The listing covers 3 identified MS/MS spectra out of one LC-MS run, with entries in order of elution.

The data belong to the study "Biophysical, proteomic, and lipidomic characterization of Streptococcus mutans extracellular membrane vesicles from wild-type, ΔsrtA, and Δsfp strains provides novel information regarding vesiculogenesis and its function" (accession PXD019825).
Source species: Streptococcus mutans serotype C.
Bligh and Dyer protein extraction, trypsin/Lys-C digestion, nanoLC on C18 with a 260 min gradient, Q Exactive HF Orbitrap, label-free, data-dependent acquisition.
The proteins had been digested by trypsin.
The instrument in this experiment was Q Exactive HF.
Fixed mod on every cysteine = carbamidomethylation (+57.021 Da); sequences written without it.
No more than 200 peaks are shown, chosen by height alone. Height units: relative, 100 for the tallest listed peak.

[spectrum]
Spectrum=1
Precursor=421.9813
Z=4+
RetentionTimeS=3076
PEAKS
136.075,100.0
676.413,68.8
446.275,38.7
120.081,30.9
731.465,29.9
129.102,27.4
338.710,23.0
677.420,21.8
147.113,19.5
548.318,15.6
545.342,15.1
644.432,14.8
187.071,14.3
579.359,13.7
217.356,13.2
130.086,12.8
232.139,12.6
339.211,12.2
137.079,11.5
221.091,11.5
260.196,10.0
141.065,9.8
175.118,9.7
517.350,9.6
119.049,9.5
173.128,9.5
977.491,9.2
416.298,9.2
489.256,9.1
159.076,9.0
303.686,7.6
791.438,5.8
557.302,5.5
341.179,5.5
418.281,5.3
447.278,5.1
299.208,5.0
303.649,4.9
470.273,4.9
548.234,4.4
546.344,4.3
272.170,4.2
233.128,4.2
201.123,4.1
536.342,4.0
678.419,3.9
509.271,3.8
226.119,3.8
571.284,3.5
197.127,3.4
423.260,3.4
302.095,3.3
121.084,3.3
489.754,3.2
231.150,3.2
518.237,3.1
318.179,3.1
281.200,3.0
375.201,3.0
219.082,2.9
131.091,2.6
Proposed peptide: KGLFVYGEDPYLRK (high)
Theoretical neutral mass: 1683.8984 Da
Precursor mass error: -1.4 ppm
From protein: UDP-N-acetylmuramate--L-alanine ligase (murC, Q8DSP4)
What each peak is: imm. Y at 136.075 | y5 at 676.413 | b4 at 446.275 | imm. F at 120.081 | y1-H2O at 129.102 | y5^2+ at 338.710 | y5 isotope at 677.420 | y1 at 147.113 | b5 at 545.342 | int GE at 187.071 | y4 at 579.359 | y1-NH3 at 130.086 | y5^2+ isotope at 339.211 | imm. Y isotope at 137.079 | int YG at 221.091 | a5 at 517.350 | y3 at 416.298 | y8^2+ at 489.256 | int GE-CO at 159.076 | y6 at 791.438 | a4 at 418.281 | b4 isotope at 447.278 | b3 at 299.208 | b5 isotope at 546.344 | y5 2nd isotope at 678.419 | int GED at 302.095 | imm. F isotope at 121.084 | y8^2+ isotope at 489.754 | int GLF at 318.179 | b3-H2O at 281.200 | y1-NH3 isotope at 131.091

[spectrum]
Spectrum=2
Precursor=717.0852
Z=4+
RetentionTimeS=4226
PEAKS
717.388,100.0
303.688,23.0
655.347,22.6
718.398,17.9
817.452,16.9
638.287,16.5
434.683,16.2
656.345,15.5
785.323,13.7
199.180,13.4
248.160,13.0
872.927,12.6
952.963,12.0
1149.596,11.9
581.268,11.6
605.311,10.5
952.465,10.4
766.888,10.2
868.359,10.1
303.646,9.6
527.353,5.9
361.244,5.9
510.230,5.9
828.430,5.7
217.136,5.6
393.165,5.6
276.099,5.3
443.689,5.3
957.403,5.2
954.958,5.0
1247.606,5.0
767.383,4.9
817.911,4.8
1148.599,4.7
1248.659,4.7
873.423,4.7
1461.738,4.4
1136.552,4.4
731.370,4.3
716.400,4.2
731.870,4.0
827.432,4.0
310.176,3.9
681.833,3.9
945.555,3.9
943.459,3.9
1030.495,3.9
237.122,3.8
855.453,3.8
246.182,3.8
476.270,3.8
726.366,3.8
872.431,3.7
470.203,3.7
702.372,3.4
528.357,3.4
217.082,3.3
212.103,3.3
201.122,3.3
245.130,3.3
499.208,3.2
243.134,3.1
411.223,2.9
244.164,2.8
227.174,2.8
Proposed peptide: TAEHAAGM[Oxidation]TAM[Oxidation]QTATDNADKVIEDLTK (high)
Theoretical neutral mass: 2864.3168 Da
Precursor mass error: -1.8 ppm
From protein: ATP synthase gamma chain (atpG, P95788)
What each peak is: y7 at 817.452 | b7 at 638.287 | b9-H2O^2+ at 434.683 | b8 at 785.323 | y2 at 248.160 | y16-NH3^2+ at 872.927 | b6 at 581.268 | y5 at 605.311 | y14^2+ at 766.888 | b9-H2O at 868.359 | y3 at 361.244 | b5 at 510.230 | b8^2+ at 393.165 | int M[Oxidation]Q at 276.099 | b9^2+ at 443.689 | b10 at 957.403 | y17^2+ at 954.958 | y14^2+ isotope at 767.383 | y16-NH3^2+ isotope at 873.423 | y13 at 1461.738 | y13^2+ at 731.370 | y13^2+ isotope at 731.870 | y8 at 945.555 | y4 at 476.270 | y16-H2O^2+ at 872.431 | b10-H2O^2+ at 470.203 | int TD at 217.082 | int IE at 243.134

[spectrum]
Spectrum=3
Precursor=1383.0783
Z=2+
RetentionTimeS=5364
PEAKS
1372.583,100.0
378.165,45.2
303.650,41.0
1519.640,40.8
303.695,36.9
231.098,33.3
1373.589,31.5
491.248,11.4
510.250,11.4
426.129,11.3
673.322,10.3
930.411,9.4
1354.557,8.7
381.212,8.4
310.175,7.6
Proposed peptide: TEFLYM[Oxidation]DSQDFPTEDEQYEAYK (fairly high)
Theoretical neutral mass: 2764.1374 Da
Precursor mass error: +1.7 ppm
From protein: Phosphoenolpyruvate-protein phosphotransferase (ptsI, P45595)
What each peak is: y11 at 1372.583 | b3 at 378.165 | y12 at 1519.640 | b2 at 231.098 | y11 isotope at 1373.589 | b4 at 491.248 | y4 at 510.250 | int YM[Oxidation]D at 426.129 | y5 at 673.322 | y7 at 930.411 | y11-H2O at 1354.557 | y3 at 381.212 | y2 at 310.175